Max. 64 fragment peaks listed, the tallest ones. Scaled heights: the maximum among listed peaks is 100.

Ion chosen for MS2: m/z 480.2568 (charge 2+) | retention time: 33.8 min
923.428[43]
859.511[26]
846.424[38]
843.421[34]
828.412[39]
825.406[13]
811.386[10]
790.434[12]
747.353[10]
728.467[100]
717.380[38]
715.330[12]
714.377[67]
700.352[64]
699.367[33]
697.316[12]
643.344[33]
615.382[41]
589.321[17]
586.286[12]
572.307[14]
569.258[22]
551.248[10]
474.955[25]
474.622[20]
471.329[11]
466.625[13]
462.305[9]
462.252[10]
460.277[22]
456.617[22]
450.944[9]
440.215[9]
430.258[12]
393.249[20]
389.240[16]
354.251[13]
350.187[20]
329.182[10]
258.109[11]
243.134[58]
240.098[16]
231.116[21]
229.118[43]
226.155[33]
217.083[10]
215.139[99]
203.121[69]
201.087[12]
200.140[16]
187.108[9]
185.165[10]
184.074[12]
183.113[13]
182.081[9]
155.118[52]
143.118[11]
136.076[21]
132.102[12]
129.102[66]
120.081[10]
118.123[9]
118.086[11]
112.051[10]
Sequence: LEQEAKEL - 99%
PTMs: none
Molecular formula: C41H70N10O16
Monoisotopic mass: 958.4971 Da
Bond coverage: 7 of 7
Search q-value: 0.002
Organism: Homo sapiens
Residues whose order the peaks leave open: none
Assignments:
215.139  a_2+
700.352  y_6-NH3+
243.134  b_2+
828.412  b_7+
717.380  y_6+
846.424  y_7+
699.367  b_6+
460.277  y_4+
350.187  b_6++
589.321  y_5+
389.240  y_3+
132.102  y_1+
329.182  EAK internal
811.386  b_7-NH3+

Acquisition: The specimen is from Homo sapiens. Experimental condition: material: primary tumor tissue (large intestine); clinical group: colorectal adenocarcinoma; extract: HLA class I peptides (W6/32 immunoprecipitation). The peptides were measured without protease digestion. The instrument was Orbitrap Ascend.